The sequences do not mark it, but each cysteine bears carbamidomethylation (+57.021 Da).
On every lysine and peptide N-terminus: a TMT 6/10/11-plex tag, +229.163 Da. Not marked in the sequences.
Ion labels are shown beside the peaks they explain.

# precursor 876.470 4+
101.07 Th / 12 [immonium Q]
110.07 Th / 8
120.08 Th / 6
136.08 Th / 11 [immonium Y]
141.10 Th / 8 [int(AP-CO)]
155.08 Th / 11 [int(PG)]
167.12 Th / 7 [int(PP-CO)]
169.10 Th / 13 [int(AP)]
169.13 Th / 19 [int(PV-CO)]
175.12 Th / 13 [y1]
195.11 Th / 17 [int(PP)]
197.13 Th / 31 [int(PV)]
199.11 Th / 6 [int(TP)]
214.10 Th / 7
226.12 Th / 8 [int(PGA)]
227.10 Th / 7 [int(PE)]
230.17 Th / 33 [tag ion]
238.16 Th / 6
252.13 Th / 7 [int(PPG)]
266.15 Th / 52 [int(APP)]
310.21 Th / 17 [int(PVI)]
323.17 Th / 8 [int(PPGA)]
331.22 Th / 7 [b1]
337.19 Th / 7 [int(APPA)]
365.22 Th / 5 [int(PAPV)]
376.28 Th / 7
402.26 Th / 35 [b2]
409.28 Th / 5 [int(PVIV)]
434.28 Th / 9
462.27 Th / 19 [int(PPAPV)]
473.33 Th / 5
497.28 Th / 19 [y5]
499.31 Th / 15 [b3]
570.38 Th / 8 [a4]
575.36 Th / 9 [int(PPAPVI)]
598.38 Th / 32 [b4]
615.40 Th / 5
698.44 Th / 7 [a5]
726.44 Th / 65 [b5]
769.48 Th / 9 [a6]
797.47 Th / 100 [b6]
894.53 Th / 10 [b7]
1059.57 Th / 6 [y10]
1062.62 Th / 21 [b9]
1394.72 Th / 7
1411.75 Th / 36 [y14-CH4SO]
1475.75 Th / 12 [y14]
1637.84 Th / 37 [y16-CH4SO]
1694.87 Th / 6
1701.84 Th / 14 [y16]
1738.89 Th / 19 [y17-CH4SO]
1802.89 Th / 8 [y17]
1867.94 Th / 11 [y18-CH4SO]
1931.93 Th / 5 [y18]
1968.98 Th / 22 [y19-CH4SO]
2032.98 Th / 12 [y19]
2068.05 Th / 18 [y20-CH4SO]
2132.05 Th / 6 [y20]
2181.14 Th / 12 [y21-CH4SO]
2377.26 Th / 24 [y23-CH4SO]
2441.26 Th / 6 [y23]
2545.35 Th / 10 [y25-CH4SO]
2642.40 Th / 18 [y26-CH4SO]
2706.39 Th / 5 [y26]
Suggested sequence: TAPVQAPPAPVIVTETPEPAM(ox)TSGVYRPPGAR
Reliability: 99%
Lower-ranked matches: none
Mods: oxidation on M21
Calculated mass: 3501.8493 Da
Share of listed intensity explained: 93%
Bond coverage: 17 of 31
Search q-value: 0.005
Observed mass: 3501.851 Da
Residues whose order the peaks leave open: P8-A9, P10-I12, P17-E18, P19-T22, S23-R27, P28-A31

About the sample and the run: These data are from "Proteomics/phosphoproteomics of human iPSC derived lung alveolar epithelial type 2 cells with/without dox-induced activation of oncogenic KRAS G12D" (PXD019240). The material is from Homo sapiens. Experimental condition: strain: iPSC line with NKX2-1 GFP and SFTPC tdTomato reporters; material: iPSC-derived alveolar epithelial type 2 cells; genotype: doxycycline-inducible KRAS G12D in AAVS1; extract: phosphopeptide enrichment; tmt mix: doxycycline vs vehicle. Peptides were generated by digestion with trypsin. Which instrument? Q Exactive HF-X. Peaks come from MaxQuant's processed lists, in which most multiply charged fragments are given as 1+.